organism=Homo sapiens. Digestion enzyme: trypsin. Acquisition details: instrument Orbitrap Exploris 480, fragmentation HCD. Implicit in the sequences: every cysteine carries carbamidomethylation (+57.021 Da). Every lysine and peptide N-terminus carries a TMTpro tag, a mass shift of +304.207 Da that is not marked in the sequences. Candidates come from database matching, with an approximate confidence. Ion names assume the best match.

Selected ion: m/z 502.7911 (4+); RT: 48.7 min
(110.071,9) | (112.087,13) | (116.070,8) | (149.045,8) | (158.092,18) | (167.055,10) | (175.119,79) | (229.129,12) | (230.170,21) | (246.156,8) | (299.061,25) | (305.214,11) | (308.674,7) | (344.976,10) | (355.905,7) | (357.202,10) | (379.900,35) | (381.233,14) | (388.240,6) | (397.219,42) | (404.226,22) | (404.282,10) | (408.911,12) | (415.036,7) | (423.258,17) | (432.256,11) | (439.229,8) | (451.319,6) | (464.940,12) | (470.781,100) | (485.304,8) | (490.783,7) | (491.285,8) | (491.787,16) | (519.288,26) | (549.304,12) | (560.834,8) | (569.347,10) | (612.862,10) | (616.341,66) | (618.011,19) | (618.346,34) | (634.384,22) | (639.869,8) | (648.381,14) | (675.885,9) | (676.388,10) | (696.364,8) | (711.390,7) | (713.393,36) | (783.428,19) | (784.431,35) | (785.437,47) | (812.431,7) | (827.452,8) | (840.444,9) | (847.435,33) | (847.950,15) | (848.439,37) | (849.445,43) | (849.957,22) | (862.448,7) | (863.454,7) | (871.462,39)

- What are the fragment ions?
  175.12 → y1
246.16 → y2
432.26 → y4
519.29 → y5
616.34 → y6
308.67 → y6^2
713.39 → y7
357.20 → y7^2
784.43 → y8
871.46 → y9
569.35 → b4^2
379.90 → b4^3
612.86 → b5^2
408.91 → b5^3
648.38 → b6^2
464.94 → b7^3
158.09 → y1-17
229.13 → y2-17
696.36 → y7-17
560.83 → b4-17^2
639.87 → b6-17^2
112.09 → imm R-17
305.21 → intact tag

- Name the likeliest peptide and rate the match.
  KREDSAPPSSVAR - 99%

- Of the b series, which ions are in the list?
  b4, b5, b6 and b7.

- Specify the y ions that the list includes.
  y1, y2, y4, y5, y6, y7, y8 and y9.

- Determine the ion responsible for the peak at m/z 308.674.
  You are looking at y6^2 at m/z 308.674, which corresponds to the last 6 residues (PSSVAR), charge 2+.

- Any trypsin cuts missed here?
  The missed-cleavage count is 2, with no cut after K1 and R2.